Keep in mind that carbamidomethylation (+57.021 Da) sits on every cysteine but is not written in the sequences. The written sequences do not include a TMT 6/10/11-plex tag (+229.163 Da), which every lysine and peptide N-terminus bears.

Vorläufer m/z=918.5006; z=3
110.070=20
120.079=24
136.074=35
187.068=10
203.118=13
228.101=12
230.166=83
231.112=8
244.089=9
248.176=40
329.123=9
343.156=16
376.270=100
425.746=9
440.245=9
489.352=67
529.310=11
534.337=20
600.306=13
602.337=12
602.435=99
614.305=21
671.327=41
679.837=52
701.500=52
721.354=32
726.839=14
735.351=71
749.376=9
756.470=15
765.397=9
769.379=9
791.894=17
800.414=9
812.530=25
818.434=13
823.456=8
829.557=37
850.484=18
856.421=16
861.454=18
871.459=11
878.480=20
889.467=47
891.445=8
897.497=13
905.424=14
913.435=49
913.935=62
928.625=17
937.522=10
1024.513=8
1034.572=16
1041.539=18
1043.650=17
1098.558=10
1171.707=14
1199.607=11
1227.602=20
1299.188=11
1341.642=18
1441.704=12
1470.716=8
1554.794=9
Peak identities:
- y1 +K, 376.270
- y2 +L, 489.352
- y3 +L, 602.435
- y4 +V, 701.500
- y5 +Q, 829.557
- y6 +V, 928.625
- y7 +D, 1043.650
- y8 +Q, 1171.707
- b3 +RSE, 602.337
- b4 +Y, 765.397
- b5 +I, 878.480
- b6 +Y, 1041.539
- b7 +G, 1098.558
- b8 +E, 1227.602
- b8 2+, 614.305
- b9 +N, 1341.642
- b9 2+, 671.327
- b10 2+ +Q, 735.351
- b11 2+ +L, 791.894
- b13 2+ +QD, 913.435
- y5-NH3, 812.530
- b5-NH3, 861.454
- b6-NH3, 1024.513
- b10-NH3 2+, 726.839
- a5, 850.484
- a8, 1199.607
- GE internal, 187.068
- EN internal, 244.089
- QDV internal, 343.156
- imm. Y, 136.074
- intact tag, 230.166
- b13 2+ isotope, 913.935
Possible identities:
  RSEYIYGENQLQDVQVLLK (prob. 0.99)
PTMs: only the fixed ones; Molecular formula: C118[13C]8H203N29[15N]2O37; Calculated monoisotopic mass: 2752.5165 Da; Precursor mass error: -13.3 ppm; Backbone bonds with an ion: 16 of 18; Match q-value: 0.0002; Protein: UBX domain-containing protein 2B (Ubxn2b, Q0KL01); Protein positions: 129-147; Species: Mus musculus

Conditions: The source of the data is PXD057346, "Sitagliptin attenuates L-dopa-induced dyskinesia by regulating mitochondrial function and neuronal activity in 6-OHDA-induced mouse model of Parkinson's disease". Sample organism: Mus musculus. Conditions of this sample: run type: fraction series; material: striatum; mixed conditions: vehicle + L-dopa and sitagliptin + L-dopa; fraction: fraction 03. Protease used: trypsin. The spectra come from Orbitrap Exploris 240, and fragmentation was by HCD.